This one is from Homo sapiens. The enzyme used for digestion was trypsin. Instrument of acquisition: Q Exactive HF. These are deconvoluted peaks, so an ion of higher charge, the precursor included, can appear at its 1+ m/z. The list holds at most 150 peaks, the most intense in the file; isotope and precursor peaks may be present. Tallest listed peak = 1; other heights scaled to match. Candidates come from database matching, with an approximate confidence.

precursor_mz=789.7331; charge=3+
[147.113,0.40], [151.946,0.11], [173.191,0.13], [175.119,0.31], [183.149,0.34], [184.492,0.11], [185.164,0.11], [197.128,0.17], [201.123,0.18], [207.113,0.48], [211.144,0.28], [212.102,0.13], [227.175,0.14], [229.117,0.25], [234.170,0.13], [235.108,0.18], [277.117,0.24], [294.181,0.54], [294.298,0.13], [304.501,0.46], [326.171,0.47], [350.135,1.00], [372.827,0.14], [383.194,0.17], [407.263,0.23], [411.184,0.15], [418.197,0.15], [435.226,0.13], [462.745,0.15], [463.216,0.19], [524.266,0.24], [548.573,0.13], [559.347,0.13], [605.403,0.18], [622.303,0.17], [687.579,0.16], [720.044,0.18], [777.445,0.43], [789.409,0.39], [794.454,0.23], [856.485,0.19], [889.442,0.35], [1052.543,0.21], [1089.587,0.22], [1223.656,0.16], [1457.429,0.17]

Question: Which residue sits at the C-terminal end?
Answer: Residue: lysine (K).

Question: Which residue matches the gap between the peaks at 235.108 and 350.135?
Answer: The match is aspartate (D): gap 115.027, residue mass 115.027.

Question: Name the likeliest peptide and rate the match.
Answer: YADLLQANPLDTGAM[+15.9949]GDVVIFK (confident, 99%)

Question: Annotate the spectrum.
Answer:
147.113	y1+
294.181	y2+
407.263	y3+
605.403	y5+
777.445	y7+
462.745	y8++
1052.543	y10+
235.108	b2+
350.135	b3+
463.216	b4+
889.442	b8+
1089.587	y11-CH4SO+
207.113	a2+
435.226	a4+
183.149	PL-CO internal
201.123	DL-CO internal
211.144	PL internal
212.102	NP internal
227.175	LL internal
229.117	DL internal
326.171	PLD internal